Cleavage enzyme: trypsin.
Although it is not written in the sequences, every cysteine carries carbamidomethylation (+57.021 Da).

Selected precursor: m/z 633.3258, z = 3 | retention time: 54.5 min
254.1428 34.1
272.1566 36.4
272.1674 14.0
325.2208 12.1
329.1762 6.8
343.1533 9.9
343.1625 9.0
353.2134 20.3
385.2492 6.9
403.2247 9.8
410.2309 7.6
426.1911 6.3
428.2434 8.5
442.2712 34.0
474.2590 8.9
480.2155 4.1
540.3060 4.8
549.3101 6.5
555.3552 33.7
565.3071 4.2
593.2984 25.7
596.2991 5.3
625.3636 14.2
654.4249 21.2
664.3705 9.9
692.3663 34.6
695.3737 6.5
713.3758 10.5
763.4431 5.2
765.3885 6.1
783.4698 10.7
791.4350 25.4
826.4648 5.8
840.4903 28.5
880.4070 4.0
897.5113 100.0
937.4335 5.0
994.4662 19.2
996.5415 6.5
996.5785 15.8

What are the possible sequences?
1) HGIDGLVVIGGDGSFAGAQK | 0.99

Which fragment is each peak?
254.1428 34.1 none
272.1566 36.4 none
272.1674 14.0 none
325.2208 12.1 none
329.1762 6.8 y3-NH3
343.1533 9.9 none
343.1625 9.0 none
353.2134 20.3 none
385.2492 6.9 none
403.2247 9.8 y4
410.2309 7.6 none
426.1911 6.3 none
428.2434 8.5 none
442.2712 34.0 none
474.2590 8.9 y5
480.2155 4.1 b5
540.3060 4.8 none
549.3101 6.5 none
555.3552 33.7 none
565.3071 4.2 a6
593.2984 25.7 b6
596.2991 5.3 none
625.3636 14.2 none
654.4249 21.2 none
664.3705 9.9 a7
692.3663 34.6 b7
695.3737 6.5 none
713.3758 10.5 none
763.4431 5.2 a8
765.3885 6.1 y8
783.4698 10.7 none
791.4350 25.4 b8
826.4648 5.8 none
840.4903 28.5 none
880.4070 4.0 y9
897.5113 100.0 none
937.4335 5.0 y10
994.4662 19.2 y11
996.5415 6.5 none
996.5785 15.8 none

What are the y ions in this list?
y4, y5, y8, y9, y10 and y11.